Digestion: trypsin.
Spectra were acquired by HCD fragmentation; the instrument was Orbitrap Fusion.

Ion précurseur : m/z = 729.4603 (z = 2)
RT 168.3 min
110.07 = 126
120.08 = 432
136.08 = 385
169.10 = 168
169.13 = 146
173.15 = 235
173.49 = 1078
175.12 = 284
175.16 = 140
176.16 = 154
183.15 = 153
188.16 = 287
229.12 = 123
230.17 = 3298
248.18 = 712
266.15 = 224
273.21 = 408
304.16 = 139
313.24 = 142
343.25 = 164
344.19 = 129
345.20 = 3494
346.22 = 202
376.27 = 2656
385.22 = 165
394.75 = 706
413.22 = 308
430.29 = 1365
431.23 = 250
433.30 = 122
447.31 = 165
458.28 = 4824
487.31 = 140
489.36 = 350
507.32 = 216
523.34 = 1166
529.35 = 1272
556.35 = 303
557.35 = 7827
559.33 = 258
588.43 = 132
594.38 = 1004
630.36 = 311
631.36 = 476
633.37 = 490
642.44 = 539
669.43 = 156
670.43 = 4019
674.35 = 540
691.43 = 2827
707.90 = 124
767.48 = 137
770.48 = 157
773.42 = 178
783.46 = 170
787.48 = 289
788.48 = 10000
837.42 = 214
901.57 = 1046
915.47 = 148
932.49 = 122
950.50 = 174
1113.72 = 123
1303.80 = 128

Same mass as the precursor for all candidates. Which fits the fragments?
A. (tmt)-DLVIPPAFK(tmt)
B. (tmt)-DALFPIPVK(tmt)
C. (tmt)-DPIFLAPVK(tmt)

Candidate A. Count of matched b and y ions: 14 for A, 4 for B and 3 for C.

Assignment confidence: very strong
Interpreted peaks: 120.08 imm(F), 169.10 internal-PA, 230.17 tag ion, 266.15 internal-PPA, 345.20 b1, 346.22 y4²⁺, 376.27 y1, 394.75 y5²⁺, 413.22 internal-PPAF, 430.29 a2, 458.28 b2, 523.34 y2, 529.35 a3, 557.35 b3, 594.38 y3, 642.44 a4, 670.43 b4, 691.43 y4, 767.48 b5, 788.48 y5, 901.57 y6, 1113.72 y8